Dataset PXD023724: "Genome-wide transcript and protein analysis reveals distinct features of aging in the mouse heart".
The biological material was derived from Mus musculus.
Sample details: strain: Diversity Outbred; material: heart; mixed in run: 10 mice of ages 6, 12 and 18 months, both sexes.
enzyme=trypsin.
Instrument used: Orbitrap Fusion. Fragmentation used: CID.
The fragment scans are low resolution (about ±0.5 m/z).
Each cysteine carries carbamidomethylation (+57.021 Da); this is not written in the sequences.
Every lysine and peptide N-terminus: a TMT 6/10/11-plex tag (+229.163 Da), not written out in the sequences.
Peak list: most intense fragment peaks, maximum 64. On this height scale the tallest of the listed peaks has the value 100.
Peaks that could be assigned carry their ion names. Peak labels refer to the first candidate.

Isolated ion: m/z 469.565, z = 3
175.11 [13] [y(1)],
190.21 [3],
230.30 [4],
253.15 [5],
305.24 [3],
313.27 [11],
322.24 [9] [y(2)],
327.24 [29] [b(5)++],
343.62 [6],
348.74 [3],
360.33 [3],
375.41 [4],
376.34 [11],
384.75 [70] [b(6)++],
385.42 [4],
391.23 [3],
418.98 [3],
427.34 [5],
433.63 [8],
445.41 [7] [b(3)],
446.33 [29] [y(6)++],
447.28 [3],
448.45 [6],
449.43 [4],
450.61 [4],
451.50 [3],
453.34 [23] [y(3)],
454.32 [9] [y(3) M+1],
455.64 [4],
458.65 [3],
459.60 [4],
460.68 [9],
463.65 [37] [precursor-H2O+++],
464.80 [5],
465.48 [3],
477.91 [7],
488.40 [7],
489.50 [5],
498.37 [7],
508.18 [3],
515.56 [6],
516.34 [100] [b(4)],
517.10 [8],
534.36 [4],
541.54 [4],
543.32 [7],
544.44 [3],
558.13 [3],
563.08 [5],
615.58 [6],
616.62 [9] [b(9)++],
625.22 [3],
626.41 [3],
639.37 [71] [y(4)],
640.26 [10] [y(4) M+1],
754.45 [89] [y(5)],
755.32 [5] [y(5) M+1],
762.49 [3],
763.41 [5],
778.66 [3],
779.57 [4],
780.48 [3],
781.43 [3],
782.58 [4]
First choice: GASAHDWMFR (prob. 99%)
Modified residues: only the fixed ones
Chemical formula: C60[13C]4H92N17[15N]O16S
Bonds covered: 7 of 9
Observed mass: 1405.673 Da
Termini: one end was not made by the enzyme
Order not shown by the fragments: G1-S3